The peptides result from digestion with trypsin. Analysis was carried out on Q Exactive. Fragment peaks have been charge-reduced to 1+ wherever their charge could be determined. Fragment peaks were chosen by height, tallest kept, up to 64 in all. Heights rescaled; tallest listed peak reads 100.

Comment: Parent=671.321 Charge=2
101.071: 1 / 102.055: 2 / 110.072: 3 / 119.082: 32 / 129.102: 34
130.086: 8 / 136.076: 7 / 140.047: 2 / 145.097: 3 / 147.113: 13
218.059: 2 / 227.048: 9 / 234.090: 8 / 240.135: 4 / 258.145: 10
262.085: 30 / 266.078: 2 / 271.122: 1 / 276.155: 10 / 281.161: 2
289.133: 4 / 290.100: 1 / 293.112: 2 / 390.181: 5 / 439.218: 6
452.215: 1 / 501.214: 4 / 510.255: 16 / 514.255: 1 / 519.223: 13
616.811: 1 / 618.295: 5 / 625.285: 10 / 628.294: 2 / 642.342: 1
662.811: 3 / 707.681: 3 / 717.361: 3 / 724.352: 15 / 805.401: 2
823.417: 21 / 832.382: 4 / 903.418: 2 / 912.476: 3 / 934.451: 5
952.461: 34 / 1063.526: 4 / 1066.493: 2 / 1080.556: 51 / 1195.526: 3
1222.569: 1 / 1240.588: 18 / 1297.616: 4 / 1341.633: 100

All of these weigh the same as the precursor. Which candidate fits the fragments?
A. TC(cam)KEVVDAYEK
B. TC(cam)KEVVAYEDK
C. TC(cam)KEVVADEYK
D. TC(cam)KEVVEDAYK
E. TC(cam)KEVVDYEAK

Choice A (TC(cam)KEVVDAYEK).

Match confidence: 0.99
Explained peaks: 102.055 imm E | 129.102 y1-H2O | 130.086 y1-NH3 | 136.076 imm Y | 147.113 y1 | 234.090 a2 | 258.145 y2-H2O | 262.085 b2 | 276.155 y2 | 289.133 int C(cam)K | 293.112 int YE | 390.181 b3 | 439.218 y3 | 452.215 b8^2 | 501.214 b4-H2O | 510.255 y4 | 519.223 b4 | 618.295 b5 | 625.285 y5 | 662.811 prec-NH3^2 | 717.361 b6 | 724.352 y6 | 805.401 y7-H2O | 823.417 y7 | 832.382 b7 | 903.418 b8 | 934.451 y8-H2O | 952.461 y8 | 1063.526 y9-NH3 | 1066.493 b9 | 1080.556 y9 | 1195.526 b10 | 1222.569 y10-H2O | 1240.588 y10 | 1341.633 prec